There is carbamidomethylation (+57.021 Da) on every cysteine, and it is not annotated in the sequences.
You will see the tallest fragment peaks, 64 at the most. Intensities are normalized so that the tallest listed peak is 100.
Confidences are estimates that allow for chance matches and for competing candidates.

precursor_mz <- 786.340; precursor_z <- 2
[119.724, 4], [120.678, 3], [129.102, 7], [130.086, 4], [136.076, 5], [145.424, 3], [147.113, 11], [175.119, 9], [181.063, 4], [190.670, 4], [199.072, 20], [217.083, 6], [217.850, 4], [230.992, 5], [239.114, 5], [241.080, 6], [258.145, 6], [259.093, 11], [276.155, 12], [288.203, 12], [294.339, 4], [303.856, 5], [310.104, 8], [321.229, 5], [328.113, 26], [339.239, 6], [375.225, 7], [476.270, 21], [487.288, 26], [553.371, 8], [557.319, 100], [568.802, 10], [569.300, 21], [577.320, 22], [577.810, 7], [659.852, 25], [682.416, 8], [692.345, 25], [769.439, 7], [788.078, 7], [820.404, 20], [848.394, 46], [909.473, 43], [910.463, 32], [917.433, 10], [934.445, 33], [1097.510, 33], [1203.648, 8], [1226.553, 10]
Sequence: ESEEYNQDTTVEK
Confidence in the match: confident
Could also be: nothing close
Molecular formula: C64H98N16O30; Bonds covered: 11 of 12; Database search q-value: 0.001; Neutral mass: 1570.665 Da; Stretches of unproven order: E1-S2
Peak assignments:
- y1 +K, 147.113
- y2 +E, 276.155
- y3 +V, 375.225
- y4 +T, 476.270
- y5 +T, 577.320
- y6 +D, 692.345
- y7 +Q, 820.404
- y8 +N, 934.445
- y9 +Y, 1097.510
- y10 +E, 1226.553
- b2 +ES, 217.083
- y1-H2O, 129.102
- y1-NH3, 130.086
- y2-H2O, 258.145
- b2-H2O, 199.072
- b3-H2O, 328.113
- Imm-Y, 136.076

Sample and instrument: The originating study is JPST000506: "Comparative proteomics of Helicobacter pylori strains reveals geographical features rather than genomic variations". Sample details: organism: Helicobacter pylori. enzyme=trypsin.